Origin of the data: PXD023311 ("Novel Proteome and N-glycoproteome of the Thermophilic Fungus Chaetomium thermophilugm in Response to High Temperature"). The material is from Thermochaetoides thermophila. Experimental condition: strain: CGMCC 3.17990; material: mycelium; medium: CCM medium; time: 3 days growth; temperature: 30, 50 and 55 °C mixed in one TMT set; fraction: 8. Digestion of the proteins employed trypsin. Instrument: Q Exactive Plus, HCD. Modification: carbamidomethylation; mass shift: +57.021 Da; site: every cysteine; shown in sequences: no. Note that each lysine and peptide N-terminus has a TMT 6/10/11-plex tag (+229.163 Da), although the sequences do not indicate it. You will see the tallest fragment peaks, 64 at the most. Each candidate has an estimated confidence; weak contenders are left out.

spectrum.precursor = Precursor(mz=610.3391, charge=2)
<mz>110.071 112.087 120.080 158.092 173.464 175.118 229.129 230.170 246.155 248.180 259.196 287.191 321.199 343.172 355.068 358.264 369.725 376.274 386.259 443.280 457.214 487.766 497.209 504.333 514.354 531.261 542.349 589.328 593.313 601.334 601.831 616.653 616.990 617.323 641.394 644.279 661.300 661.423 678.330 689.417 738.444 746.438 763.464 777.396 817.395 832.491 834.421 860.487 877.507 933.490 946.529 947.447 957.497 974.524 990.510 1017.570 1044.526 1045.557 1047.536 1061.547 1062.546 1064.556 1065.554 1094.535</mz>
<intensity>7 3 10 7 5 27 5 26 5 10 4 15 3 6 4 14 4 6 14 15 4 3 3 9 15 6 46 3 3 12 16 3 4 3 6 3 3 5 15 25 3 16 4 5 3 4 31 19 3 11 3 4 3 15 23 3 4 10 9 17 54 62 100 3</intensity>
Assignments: immonium R-17 112.087, immonium F 120.080, y1-17 158.092, y1 175.118, y2-17 229.129, intact tag 230.170, y2 246.155, a1 259.196, b1 287.191, y3-17 343.172, a2 358.264, b2 386.259, b3 443.280, y4-17 457.214, a4 514.354, y5 531.261, b4 542.349, parent-18^2 601.334, parent-17^2 601.831, y6-17 661.300, a5 661.423, y6 678.330, b5 689.417, b6 746.438, y7 777.396, y8-17 817.395, a7 832.491, y8 834.421, b7 860.487, y9 933.490, a8 946.529, b8-17 957.497, b8 974.524, a9 1017.570, b9 1045.557
Sequence: GVGVFGNNAR
Posterior probability: 0.99
Modified residues: only the fixed ones; Intensity explained: 54%; Bond coverage: 9 of 9; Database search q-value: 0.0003; From protein: methionine--tRNA ligase (CTHT_0026690, G0S6M0); Protein positions: 375-384; Observed mass: 1218.664 Da